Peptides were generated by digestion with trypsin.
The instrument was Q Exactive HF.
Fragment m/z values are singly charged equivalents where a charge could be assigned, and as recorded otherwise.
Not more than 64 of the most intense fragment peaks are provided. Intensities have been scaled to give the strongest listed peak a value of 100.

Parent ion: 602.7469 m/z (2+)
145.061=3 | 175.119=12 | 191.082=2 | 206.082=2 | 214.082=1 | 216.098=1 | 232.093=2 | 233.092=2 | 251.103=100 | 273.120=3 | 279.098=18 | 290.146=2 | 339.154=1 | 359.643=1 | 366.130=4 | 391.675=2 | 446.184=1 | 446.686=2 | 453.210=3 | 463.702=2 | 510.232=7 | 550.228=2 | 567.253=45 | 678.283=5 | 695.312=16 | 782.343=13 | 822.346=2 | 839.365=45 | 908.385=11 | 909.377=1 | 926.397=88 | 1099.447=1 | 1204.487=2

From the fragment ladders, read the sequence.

The precursor, m/z 602.7469 with charge state 2+, has neutral mass 1203.479 Da.

y ions, from the C-terminus, starting at water plus a proton (19.018):
y1 175.119: +156.101 = R
y2 290.146: +115.027 = D
y3 453.210: +163.064 = Y
y4 510.232: +57.022 = G
y5 567.253: +57.021 = G
y6 695.312: +128.059 = Q
y7 782.343: +87.031 = S
y8 839.365: +57.022 = G
y9 926.397: +87.032 = S
Whole peptide (MH+) minus the last y ion: 278.09 = tentatively D + Y, or F + M, or M + M(+15.99), order unknown

Series: b; read from: N-terminus; start: a proton (1.007):
b2 279.098: +278.091 = tentatively D + Y, or F + M, or M + M(+15.99), order unknown
b3 366.130: +87.032 = S

The steps fix (278.091 Da)SGSQGGYDR, where a mass stands for residues that they leave open.

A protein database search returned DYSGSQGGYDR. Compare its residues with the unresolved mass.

278.091 Da is DY, whose residues add up to 278.090.
Calculated mass 1203.479 Da; observed 1203.479 Da.

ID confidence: 0.99
Fragment assignments: SG internal (145.06), y1 (175.12), SGS-H2O internal (214.08), SQ internal (216.10), SGS internal (232.09), a2 (251.10), y2-NH3 (273.12), b2 (279.10), y2 (290.15), y6-H2O++ (339.15), b3 (366.13), y7++ (391.68), y3 (453.21), y9++ (463.70), y4 (510.23), y5-NH3 (550.23), y5 (567.25), y6-NH3 (678.28), y6 (695.31), y7 (782.34), y8-NH3 (822.35), y8 (839.37), y9-H2O (908.39), y9-NH3 (909.38), y9 (926.40), precursor (1204.49)